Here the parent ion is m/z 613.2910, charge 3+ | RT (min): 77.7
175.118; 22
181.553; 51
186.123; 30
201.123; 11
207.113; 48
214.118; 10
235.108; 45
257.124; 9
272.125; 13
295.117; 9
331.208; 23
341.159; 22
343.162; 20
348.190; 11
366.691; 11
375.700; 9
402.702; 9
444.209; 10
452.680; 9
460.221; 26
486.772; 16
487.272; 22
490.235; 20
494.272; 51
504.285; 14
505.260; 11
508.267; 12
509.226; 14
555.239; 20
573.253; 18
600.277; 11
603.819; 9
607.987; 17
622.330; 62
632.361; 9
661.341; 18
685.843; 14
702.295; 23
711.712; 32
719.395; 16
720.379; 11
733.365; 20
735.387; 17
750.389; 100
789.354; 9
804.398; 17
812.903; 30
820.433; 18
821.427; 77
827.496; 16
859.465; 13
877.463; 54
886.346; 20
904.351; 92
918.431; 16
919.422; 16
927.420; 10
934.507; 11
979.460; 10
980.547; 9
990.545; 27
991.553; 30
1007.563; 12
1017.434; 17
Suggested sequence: [Carbamidomethyl]-VDATEESDLAQQYGVR
Posterior probability: 40%
Not ruled out: VD[Carbamidomethyl]ATEESDLAQQYGVR - 30%; anything else - 30%
Fragment ions, taking the likeliest candidate:
y1: 175.118
QQ internal: 257.124
b2: 272.125
y3: 331.208
b3: 343.162
y6^2: 375.700
y7-NH3^2: 402.702
b4: 444.209
y4: 494.272
b5-H2O: 555.239
b5: 573.253
y5: 622.330
b6: 702.295
y6-NH3: 733.365
y6: 750.389
y7-NH3: 804.398
y7: 821.427
b8-H2O: 886.346
b8: 904.351
y8: 934.507
b9: 1017.434

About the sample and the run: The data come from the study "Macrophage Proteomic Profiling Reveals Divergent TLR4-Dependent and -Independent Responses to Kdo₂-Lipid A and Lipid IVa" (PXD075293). Derived from Mus musculus. Immortalized mouse bone-marrow-derived macrophages were stimulated with hexa-acylated Kdo2-lipid A or tetra-acylated lipid IVa extracellularly, by transfection, or by Pam3CSK4 priming followed by transfection (non-canonical inflammasome stimulation), and profiled by label-free proteomics. These runs are a pilot comparing acyloxyacyl hydrolase (AOAH) knockout and wild-type macrophages under double stimulation with Kdo2-lipid A. Digestion of the proteins employed trypsin. Acquisition details: instrument LTQ Orbitrap Elite, fragmentation HCD.